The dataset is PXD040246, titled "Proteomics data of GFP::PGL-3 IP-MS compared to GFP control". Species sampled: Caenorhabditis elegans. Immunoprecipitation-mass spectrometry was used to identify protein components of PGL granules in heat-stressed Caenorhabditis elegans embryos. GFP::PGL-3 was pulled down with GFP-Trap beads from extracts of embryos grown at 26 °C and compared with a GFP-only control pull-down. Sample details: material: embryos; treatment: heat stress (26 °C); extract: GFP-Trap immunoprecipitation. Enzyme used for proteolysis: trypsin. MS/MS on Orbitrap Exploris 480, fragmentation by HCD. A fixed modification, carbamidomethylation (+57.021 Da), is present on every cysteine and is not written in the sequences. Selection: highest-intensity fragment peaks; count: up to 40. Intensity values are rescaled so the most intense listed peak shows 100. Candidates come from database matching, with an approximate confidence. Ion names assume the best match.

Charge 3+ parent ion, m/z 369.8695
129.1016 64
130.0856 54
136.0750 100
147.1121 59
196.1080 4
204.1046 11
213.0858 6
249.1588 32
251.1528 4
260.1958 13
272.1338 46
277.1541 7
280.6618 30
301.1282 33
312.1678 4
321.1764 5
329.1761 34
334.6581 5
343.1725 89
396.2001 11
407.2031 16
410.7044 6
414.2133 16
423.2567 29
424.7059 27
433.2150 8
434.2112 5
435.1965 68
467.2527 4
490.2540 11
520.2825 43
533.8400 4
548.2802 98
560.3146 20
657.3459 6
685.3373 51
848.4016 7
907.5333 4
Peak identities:
147.1121,y1
260.1958,y2
423.2567,y3
560.3146,y4
280.6618,y4²⁺
272.1338,b2
435.1965,b3
548.2802,b4
685.3373,b5
343.1725,b5²⁺
848.4016,b6
424.7059,b6²⁺
129.1016,y1-H2O
130.0856,y1-NH3
334.6581,b5-NH3²⁺
407.2031,a3
520.2825,a4
657.3459,a5
249.1588,internal-YL-CO
277.1541,internal-YL
301.1282,internal-HY
414.2133,internal-YLH
136.0750,immonium Y
Best candidate: RDYLHYIK (prob. 99%)
Precursor error: -0.5 ppm
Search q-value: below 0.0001
Protein: Small ribosomal subunit protein uS17 (rps-11, Q20206)
Protein positions: 87-94
Neutral mass: 1106.587 Da